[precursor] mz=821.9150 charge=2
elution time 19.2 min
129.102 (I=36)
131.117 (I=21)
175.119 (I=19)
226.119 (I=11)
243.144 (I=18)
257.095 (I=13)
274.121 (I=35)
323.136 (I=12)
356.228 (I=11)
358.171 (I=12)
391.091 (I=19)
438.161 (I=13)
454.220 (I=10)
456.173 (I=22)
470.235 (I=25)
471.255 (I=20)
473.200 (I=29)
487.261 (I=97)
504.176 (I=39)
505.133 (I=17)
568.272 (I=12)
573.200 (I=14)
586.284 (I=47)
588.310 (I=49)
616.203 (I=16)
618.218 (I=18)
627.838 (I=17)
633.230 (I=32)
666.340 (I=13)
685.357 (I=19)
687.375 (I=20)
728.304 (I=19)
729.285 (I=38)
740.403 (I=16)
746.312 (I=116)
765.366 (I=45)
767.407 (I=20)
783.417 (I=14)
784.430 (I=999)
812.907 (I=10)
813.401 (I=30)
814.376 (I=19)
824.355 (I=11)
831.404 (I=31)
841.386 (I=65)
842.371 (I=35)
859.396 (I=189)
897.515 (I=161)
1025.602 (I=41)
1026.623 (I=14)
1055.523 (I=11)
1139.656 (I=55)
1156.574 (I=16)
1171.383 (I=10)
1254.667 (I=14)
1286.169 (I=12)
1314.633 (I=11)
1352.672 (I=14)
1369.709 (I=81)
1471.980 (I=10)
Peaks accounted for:
y(1) +R 175.119
y(5) 487.261
y(6) +T 588.310
y(7) +V 687.375
y(8) +P 784.430
y(9) +I 897.515
y(10) +K 1025.602
y(11) +N 1139.656
y(12) +D 1254.667
y(12)++ 627.838
y(13) +N(+0.98) 1369.709
y(13)++ 685.357
y(14)++ +C(+57.02) 765.366
b(2) +IC(+57.02) 274.121
b(4) +N(+0.98)D 504.176
b(5) +N 618.218
b(6) +K 746.312
b(7) +I 859.396
b(9) +PV 1055.523
b(10) +T 1156.574
y(5)-NH3 470.235
y(8)-NH3 767.407
y(13)-NH3 1352.672
b(6)-H2O 728.304
b(6)-NH3 729.285
b(7)-H2O 841.386
b(7)-NH3 842.371
a(7) 831.404
prec-H2O++ 812.907
prec-NH3++ 813.401
int NK 243.144
int NKI 356.228
int DNK 358.171
int C(+57.02)N(+0.98)D 391.091
int DNKI 471.255
int N(+0.98)DNK 473.200
int C(+57.02)N(+0.98)DN 505.133
Interpretation: IC(+57.02)N(+0.98)DNKIPVTPSGAR
Probability correct: 0.99
Alternatives: none in contention
Modified residues: carbamidomethylation on C2 and deamidation on N3 | Chemical formula: C68H115N21O24S | Theoretical neutral mass: 1641.8145 Da | Matched intensity: 86% | Protein: Putative glycolate oxidase, subunit GlcD (HMP0721_1530, E6MHP5) | Location: 66-80 | Organism: Pseudoramibacter alactolyticus | Measured neutral mass: 1641.815 Da | Stretches of unproven order: P11-A14

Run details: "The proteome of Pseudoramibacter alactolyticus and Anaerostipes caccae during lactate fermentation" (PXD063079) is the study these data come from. Species listed for the study: Anaerostipes caccae and Pseudoramibacter alactolyticus. Sample details: material: cells; time: mid-exponential phase. The peptides come from proteins digested with trypsin. Acquisition: HCD on Q Exactive.